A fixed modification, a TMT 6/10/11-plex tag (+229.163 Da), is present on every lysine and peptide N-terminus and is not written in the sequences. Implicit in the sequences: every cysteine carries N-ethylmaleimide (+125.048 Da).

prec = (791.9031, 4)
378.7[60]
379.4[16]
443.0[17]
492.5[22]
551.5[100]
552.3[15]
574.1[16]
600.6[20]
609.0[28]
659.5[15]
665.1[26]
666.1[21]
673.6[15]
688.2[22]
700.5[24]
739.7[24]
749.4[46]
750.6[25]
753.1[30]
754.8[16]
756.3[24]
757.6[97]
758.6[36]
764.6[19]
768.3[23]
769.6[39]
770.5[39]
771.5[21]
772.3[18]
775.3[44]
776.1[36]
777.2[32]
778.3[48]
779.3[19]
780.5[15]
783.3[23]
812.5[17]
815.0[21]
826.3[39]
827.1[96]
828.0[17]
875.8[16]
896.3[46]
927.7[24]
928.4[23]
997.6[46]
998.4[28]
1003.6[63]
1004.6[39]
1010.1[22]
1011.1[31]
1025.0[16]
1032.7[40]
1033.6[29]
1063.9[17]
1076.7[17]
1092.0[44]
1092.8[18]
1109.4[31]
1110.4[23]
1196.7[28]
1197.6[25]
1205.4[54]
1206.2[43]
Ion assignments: {"y9²⁺": 551.5, "y10²⁺ +D": 609.0, "y11²⁺ +T": 659.5, "y13²⁺ +PV": 757.6, "y15²⁺ +YN": 896.3, "y16²⁺ +C": 1010.1, "y17²⁺ +Y": 1092.0, "y19²⁺ +QV": 1205.4, "b5": 756.3, "b5²⁺": 378.7, "b6²⁺ +Q": 443.0, "b7²⁺ +V": 492.5, "b8²⁺ +Y": 574.1, "b9²⁺ +C": 688.2, "b10²⁺ +Y": 769.6, "b11²⁺ +N": 826.3, "b15²⁺": 1032.7, "b21³⁺": 927.7, "b23³⁺ or y8-NH3": 997.6}
Interpretation: ARPSDQVYCYNPVTDSWSTVRPLR, 99%
PTMs: only the fixed ones
Formula: C137[13C]4H215N38[15N]O42S
Precursor mass error: +3.8 ppm
Share of listed intensity explained: 38%
Source protein: Kelch repeat and BTB domain-containing protein 11 (Kbtbd11, Q8BNW9)
Position in protein: 382-405
Stretches of unproven order: A1-D5, P12-V13, S16-R21, P22-R24

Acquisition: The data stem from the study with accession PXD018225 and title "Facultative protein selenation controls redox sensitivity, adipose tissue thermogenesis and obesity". Taxon: Mus musculus. Proteins were cut into peptides with trypsin. Run on LTQ Orbitrap Velos, fragmented with CID. Fragment masses are of low resolution, good to about 0.5 m/z.